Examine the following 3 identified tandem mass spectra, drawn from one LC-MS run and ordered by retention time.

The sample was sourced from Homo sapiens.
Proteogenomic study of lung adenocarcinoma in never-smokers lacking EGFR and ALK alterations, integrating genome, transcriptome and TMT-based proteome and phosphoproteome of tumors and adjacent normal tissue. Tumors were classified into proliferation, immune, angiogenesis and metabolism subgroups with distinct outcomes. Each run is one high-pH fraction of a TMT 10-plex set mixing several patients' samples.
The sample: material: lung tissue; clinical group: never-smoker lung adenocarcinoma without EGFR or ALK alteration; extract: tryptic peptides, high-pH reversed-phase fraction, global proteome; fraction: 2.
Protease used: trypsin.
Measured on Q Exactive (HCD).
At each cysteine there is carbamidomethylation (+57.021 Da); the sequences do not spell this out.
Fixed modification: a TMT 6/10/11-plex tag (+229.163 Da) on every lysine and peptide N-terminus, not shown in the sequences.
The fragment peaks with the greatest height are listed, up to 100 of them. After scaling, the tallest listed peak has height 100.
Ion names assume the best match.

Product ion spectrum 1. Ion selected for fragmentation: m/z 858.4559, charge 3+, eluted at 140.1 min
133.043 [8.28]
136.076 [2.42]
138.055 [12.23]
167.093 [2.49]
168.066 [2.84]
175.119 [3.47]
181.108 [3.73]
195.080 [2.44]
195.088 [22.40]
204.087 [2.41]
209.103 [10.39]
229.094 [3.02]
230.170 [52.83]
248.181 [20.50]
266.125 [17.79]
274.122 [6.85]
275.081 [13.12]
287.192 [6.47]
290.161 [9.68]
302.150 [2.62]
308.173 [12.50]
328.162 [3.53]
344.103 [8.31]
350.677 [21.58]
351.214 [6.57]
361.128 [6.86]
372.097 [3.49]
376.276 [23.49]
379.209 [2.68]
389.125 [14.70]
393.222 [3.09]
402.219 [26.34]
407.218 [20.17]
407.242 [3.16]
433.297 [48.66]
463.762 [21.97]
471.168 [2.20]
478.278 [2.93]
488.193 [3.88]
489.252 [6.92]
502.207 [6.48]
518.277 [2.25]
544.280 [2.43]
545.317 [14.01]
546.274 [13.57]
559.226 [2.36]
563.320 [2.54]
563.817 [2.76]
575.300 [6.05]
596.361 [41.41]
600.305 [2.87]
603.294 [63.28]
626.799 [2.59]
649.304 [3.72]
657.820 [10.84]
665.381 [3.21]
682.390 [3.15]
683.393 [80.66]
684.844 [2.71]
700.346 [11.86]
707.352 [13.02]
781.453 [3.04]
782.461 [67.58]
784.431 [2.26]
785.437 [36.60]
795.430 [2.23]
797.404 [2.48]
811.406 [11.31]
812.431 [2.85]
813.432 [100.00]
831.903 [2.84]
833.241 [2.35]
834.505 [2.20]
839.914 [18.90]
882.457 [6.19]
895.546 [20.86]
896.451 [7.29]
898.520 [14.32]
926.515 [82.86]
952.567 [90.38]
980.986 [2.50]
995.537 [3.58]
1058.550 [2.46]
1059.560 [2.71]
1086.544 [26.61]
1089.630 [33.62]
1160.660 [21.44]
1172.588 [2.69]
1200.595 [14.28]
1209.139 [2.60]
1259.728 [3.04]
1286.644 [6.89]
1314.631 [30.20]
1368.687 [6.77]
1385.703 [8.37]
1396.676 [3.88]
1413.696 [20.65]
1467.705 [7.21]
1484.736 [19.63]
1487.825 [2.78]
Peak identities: 133.04 imm(C(cam)); 136.08 imm(Y); 167.09 internal HG-CO; 181.11 internal AH-CO; 195.09 internal HG; 209.10 internal AH; 229.09 internal NN; 230.17 cleaved tag; 266.13 internal AHG; 274.12 internal LC; 275.08 internal CN; 287.19 b1; 308.17 internal VAH; 328.16 internal NNV; 376.28 y1; 379.21 internal AHGI; 389.13 internal CNN; 402.22 b2; 407.24 internal HGIV; 433.30 y2; 488.19 internal CNNV; 489.25 b3; 502.21 internal LCNN; 518.28 a4; 545.32 y8 2+; 546.27 b4; 575.30 a5; 596.36 y3; 603.29 b5; 665.38 y4-H2O; 683.39 y4; 700.35 b6; 782.46 y5; 785.44 a7; 811.41 b14 2+; 813.43 b7; 839.91 b15 2+; 895.55 y6; 896.45 b16 2+; 898.52 a8; 926.52 b8; 952.57 y7; 980.99 b18-NH3 2+; 1058.55 a9; 1059.56 a9 isotope; 1086.54 b9; 1089.63 y8; 1160.66 y9; 1172.59 a10; 1200.60 b10; 1259.73 y10; 1286.64 a11; 1314.63 b11; 1385.70 a12; 1396.68 b12-NH3; 1413.70 b12; 1467.71 b13-NH3; 1484.74 b13; 1487.83 y12
Hits:
  GDSGGPLLCNNVAHGIVSYGK | near certain, 99%
Calculated monoisotopic mass: 2572.3474 Da

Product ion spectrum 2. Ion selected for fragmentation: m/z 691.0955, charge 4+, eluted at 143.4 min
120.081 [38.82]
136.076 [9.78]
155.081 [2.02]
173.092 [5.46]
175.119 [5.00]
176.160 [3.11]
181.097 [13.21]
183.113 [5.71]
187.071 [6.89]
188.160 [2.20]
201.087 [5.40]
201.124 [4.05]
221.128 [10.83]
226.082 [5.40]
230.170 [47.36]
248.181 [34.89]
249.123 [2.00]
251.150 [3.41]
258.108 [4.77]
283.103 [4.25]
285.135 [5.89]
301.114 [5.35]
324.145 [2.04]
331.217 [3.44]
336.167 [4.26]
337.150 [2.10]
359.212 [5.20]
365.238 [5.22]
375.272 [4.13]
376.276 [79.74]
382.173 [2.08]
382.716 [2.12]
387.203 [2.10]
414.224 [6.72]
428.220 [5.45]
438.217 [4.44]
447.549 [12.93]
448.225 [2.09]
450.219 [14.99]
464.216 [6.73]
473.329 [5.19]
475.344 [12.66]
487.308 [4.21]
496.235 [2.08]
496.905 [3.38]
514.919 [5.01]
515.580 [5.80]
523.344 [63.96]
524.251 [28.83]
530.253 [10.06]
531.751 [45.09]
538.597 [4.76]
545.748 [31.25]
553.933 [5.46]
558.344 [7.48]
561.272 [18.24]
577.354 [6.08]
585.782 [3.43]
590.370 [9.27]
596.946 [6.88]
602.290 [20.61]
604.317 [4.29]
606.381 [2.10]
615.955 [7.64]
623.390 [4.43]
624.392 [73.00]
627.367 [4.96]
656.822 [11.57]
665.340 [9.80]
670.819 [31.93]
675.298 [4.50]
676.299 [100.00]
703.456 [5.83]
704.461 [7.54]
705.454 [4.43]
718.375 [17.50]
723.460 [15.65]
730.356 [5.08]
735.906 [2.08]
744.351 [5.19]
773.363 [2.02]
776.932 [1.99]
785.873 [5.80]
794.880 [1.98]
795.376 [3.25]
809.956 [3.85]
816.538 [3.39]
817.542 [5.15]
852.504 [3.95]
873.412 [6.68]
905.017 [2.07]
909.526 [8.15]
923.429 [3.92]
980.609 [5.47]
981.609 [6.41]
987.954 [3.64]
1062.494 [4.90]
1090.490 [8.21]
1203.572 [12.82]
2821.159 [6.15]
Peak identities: 120.08 imm(F); 136.08 imm(Y); 230.17 cleaved tag; 258.11 internal AEG; 331.22 a1; 359.21 b1; 376.28 y1; 523.34 y2; 561.27 b3; 606.38 y3-H2O; 624.39 y3; 676.30 b4; 705.45 y4-H2O; 723.46 y4; 852.50 y5; 909.53 y6; 1090.49 b8-CH4SO; 1203.57 b9-CH4SO
Hits:
  ESDDPM(ox)AYIHFTAEGEVTFK | very likely, 90%
Calculated monoisotopic mass: 2760.3358 Da

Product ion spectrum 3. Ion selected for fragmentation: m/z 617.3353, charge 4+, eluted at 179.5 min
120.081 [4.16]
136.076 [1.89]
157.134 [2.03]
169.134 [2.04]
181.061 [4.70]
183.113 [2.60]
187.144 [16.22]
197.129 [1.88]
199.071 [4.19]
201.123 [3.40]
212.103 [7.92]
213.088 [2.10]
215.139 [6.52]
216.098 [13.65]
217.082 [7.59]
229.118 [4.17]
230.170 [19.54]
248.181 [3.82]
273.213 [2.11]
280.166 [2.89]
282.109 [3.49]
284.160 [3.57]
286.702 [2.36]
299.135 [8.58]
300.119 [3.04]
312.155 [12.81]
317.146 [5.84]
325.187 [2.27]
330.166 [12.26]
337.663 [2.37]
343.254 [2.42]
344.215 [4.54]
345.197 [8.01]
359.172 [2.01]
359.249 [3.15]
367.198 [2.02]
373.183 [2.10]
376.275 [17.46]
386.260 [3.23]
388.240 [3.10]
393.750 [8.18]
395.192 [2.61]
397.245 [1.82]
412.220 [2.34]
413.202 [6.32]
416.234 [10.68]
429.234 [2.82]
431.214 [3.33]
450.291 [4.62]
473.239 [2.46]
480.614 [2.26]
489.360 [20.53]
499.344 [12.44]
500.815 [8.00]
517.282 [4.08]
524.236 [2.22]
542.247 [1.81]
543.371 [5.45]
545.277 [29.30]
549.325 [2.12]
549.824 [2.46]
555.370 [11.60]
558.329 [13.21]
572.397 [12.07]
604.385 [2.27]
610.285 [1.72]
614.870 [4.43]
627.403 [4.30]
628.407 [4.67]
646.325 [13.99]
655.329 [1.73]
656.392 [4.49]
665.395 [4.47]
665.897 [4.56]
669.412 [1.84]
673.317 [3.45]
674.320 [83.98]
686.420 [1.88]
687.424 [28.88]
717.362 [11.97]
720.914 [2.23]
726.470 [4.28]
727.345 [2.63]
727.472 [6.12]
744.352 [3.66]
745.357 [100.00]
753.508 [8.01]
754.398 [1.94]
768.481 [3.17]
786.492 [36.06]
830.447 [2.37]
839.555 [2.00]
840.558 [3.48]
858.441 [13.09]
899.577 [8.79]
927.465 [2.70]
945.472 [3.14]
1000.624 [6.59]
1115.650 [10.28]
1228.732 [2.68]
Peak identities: 230.17 cleaved tag; 299.14 internal SQT-H2O; 312.16 internal TID-H2O; 317.15 internal SQT; 330.17 internal TID; 345.20 b1; 359.25 y1-NH3; 376.28 y1; 388.24 a2; 416.23 b2; 429.23 internal DTIV; 431.21 internal TIDT; 489.36 y2; 517.28 a3; 545.28 b3; 572.40 y3-CH4SO; 646.33 a4; 674.32 b4; 687.42 y4-CH4SO; 717.36 a5; 727.35 b5-H2O; 745.36 b5; 786.49 y5-CH4SO; 830.45 a6; 858.44 b6; 899.58 y6-CH4SO; 927.47 b7-H2O; 945.47 b7; 1000.62 y7-CH4SO; 1115.65 y8-CH4SO; 1228.73 y9-CH4SO
Hits:
  DAEEAISQTIDTIVDM(ox)IK | very likely, 90%
Calculated monoisotopic mass: 2465.2977 Da